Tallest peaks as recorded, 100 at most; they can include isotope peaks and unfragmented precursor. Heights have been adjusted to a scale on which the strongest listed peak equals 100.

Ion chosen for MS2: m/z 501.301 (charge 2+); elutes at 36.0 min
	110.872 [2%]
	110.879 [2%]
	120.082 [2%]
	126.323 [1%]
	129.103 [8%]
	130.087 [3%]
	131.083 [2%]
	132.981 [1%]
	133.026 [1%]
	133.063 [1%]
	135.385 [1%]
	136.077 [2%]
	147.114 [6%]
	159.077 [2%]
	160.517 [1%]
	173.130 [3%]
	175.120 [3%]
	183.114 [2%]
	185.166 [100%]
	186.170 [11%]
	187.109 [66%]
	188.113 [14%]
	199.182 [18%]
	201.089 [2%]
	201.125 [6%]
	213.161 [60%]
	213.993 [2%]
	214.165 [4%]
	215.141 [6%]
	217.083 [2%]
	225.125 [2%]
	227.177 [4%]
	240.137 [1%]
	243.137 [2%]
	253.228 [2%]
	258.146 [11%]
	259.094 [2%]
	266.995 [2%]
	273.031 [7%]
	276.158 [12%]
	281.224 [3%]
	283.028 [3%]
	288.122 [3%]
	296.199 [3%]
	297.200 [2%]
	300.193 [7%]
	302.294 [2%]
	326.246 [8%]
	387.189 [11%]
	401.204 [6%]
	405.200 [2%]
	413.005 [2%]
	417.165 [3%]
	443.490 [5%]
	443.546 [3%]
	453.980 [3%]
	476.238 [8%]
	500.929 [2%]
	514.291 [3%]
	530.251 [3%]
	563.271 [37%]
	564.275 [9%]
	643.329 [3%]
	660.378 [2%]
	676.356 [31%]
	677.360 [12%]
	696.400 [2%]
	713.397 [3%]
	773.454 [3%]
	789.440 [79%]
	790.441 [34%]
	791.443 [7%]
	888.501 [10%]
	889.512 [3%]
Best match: IVLLSAEEK - 99%
Chemical formula: C45H80N10O15; Calculated monoisotopic mass: 1000.5805 Da; Backbone bonds with an ion: 8 of 8; Protein match: B-lymphocyte antigen CD20 (MS4A1, P11836); Protein's organism: Homo sapiens; Measured neutral mass: 1000.587 Da
Assignments: y1-H2O 129.103, y1-NH3 130.087, int(SA-CO) 131.083, y1 147.114, int(SA) 159.077, int(LS-CO) 173.130, int(LS-H2O) 183.114, a2 185.166, a2 13C 186.170, int(LL-CO) 199.182, int(AE) 201.089, int(LS) 201.125, b2 213.161, b2 13C 214.165, int(LL) 227.177, y2-H2O 258.146, int(EE) 259.094, y2 276.158, int(SAE) 288.122, b3 326.246, y3-H2O 387.189, int(LSAE) 401.204, y3 405.200, int(SAEE) 417.165, y4 476.238, y5 563.271, y5 13C 564.275, y6 676.356, y6 13C 677.360, y7 789.440, y7 13C 790.441, y7 13C2 791.443, y8 888.501, y8 13C 889.512

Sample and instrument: The material is from Homo sapiens. The technique used to fragment the peptides was HCD.